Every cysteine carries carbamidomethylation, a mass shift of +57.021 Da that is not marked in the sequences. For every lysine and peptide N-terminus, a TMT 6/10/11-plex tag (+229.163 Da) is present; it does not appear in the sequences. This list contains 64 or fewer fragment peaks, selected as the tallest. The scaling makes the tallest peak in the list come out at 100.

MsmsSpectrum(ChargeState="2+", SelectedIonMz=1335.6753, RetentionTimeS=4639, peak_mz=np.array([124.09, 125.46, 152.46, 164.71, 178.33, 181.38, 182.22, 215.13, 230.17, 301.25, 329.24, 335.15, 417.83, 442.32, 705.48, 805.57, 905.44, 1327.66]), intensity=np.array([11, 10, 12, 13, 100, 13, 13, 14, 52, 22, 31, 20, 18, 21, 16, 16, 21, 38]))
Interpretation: VLSECSPLMNDIFNKECR
Estimated confidence: toss-up, 60%
Other possibilities: nothing close
Observed mass: 2669.336 Da
Peak identities: {"whole tag": 230.17, "b(1)": 329.24, "a(1)": 301.25, "b(2)": 442.32, "y(2)": 335.15}

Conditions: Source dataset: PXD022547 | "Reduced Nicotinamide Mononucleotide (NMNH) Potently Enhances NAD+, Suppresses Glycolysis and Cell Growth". Sample species: Homo sapiens. Recorded for this sample: material: cultured cells. Proteolysis: trypsin. Note that the data were acquired on Orbitrap Fusion Lumos with HCD fragmentation.